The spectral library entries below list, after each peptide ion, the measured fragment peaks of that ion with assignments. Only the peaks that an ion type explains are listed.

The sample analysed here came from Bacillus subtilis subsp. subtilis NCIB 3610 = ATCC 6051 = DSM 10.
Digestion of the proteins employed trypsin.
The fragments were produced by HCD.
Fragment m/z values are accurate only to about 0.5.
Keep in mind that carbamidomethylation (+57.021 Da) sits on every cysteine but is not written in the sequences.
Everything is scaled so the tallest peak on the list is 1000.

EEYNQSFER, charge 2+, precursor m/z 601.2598
<pre>
231.1	415 a2+
241.1	246 b2-H2O+
259.1	346 b2+
287.1	1000 y2-NH3+
304.2	186 y2+
451.2	241 y3+
472.2	311 y7++
538.2	731 y4+
539.2	168 y4+ M+1
592.4	159 p-H2O++
649.2	163 y5-NH3+
666.3	484 y5+
780.3	525 y6+
781.3	123 y6+ M+1
943.4	565 y7+
944.4	207 y7+ M+1
</pre>
Match probability: 99%

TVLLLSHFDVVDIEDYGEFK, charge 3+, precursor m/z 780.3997
<pre>
201.1	1000 b2+
294.2	555 y2+
296.2	678 b3-H2O+
314.2	281 b3+
409.3	247 b4-H2O+
423.2	197 y3+
480.1	261 y4+
643.3	319 y5+
887.3	267 y7+
1026.6	352 b9+
1070.5	373 y18++
1115.4	297 y9+
1125.6	315 b10+
</pre>
Match probability: 99%

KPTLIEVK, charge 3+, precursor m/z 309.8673
<pre>
226.2	272 b2+
228.2	1000 y2-H2O+
246.2	143 y2+
327.3	53 b3+
440.2	160 b4+
441.2	48 b4+ M+1
</pre>
Match probability: 95%

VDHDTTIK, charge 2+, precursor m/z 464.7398
<pre>
215.1	71 b2+
260.2	85 y2+
352.1	98 b3+
357.8	1000 y6++
361.2	34 y3+
415.3	669 y7++
449.2	31 b4-H2O+
455.8	329 p-H2O++
462.3	111 y4+
467.2	84 b4+
468.2	20 b4+ M+1
540.2	28 a5+
550.1	76 b5-H2O+
568.2	84 b5+
569.2	22 b5+ M+1
577.2	226 y5+
578.3	46 y5+ M+1
651.2	179 b6-H2O+
652.2	54 b6-H2O+ M+1
669.2	136 b6+
670.3	31 b6+ M+1
714.3	197 y6+
715.2	69 y6+ M+1
764.2	75 b7-H2O+
765.2	28 b7-H2O+ M+1
782.3	44 b7+
811.4	27 y7-H2O+
829.4	184 y7+
830.3	69 y7+ M+1
</pre>
Match probability: 99%

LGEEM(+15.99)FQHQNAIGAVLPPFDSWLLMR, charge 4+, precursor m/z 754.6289
<pre>
306.1	62 y2+
429.3	70 b4+
615.9	72 b10++
631.7	1000 y10++
651.6	161 b11++
708.2	82 b12++
727.4	220 b13-H2O++
821.5	94 b15++
1164.5	148 y9+
1165.5	122 y9+ M+1
</pre>
Match probability: 99%